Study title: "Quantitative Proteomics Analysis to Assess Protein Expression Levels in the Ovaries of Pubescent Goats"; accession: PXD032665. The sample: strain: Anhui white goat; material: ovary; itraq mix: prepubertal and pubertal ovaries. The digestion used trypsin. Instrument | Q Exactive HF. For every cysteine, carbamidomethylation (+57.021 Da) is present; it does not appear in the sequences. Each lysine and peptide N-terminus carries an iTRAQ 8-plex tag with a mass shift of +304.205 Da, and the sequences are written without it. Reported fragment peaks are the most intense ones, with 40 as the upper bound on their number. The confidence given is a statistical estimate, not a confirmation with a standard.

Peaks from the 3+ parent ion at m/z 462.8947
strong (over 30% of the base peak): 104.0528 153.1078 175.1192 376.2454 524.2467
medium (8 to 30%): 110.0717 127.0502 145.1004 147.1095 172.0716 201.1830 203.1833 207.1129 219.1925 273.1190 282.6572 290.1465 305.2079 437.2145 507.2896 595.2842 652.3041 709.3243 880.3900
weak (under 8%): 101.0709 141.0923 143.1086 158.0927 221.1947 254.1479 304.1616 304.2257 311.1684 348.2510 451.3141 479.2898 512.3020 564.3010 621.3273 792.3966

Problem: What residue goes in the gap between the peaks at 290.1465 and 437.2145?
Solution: The distance between the peaks is 147.0680, which fits the residue mass of phenylalanine (F), 147.0684.

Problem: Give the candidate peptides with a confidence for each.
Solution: AMGGGGGASFDR, probability 0.99

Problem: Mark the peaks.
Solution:
104.0528	M immonium
158.0927	y1-NH3
172.0716	int GGG
175.1192	y1
273.1190	y2-NH3
290.1465	y2
348.2510	a1
376.2454	b1
437.2145	y3
479.2898	a2
507.2896	b2
524.2467	y4
595.2842	y5
621.3273	b4
652.3041	y6
709.3243	y7
792.3966	b7
880.3900	y10

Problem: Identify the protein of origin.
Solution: RRM domain-containing protein (A0A8C2P474), residues 636 to 647 (shared; other genes: 3).

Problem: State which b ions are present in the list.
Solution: b1, b2, b4 and b7.

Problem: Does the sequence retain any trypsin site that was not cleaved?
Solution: None present.

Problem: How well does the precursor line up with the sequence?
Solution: m/z (calc) = 462.8961; error = -3.0 ppm.